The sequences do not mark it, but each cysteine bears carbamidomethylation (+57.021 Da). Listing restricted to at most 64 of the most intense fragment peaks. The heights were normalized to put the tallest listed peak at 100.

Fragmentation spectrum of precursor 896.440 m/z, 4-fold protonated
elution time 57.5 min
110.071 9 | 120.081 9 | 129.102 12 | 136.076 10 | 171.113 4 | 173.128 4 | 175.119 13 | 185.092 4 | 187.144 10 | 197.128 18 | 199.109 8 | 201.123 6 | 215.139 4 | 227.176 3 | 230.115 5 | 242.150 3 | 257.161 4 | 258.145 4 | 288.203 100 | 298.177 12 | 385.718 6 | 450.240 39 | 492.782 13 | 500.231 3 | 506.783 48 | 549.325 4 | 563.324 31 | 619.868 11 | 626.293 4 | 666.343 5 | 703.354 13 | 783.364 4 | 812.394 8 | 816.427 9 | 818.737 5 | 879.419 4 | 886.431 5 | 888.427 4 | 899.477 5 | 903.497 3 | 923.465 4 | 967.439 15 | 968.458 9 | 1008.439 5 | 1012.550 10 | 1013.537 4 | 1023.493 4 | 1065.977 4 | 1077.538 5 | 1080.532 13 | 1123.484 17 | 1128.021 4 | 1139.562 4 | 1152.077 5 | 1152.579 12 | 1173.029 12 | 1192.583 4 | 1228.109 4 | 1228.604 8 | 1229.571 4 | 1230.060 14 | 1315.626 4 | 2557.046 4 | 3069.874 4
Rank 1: TPAHLLHEIILVDDDSDFDDLKGELDEYVQK (prob. 90%)
Modifications: none
Chemical formula: C159H244N38O56
Intensity explained: 44%
Cleavages seen: 12 of 30
Protein's organism: Homo sapiens
Observed mass: 3581.731 Da
Order not fixed by the main ion series: T1-P2, A3-H7, D15-K22, E24-D26, E27-K31
Identified fragments: 110.071 (imm H); 120.081 (imm F); 129.102 (y1-H2O+); 136.076 (imm Y); 171.113 (a2+); 199.109 (b2+); 227.176 (int LL); 242.150 (a3+); 257.161 (y2-H2O+); 258.145 (y2-NH3+); 385.718 (b7++); 450.240 (b8++); 506.783 (b9++); 563.324 (b10++); 619.868 (b11++); 666.343 (y5+); 899.477 (b8+); 1008.439 (y17++); 1012.550 (b9+); 1023.493 (y8+); 1065.977 (y18++); 1080.532 (y9+); 1123.484 (y19++); 1173.029 (y20++); 1229.571 (y21++)

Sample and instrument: Biological source: Homo sapiens. Digestion protease: trypsin. Fragmentation = HCD.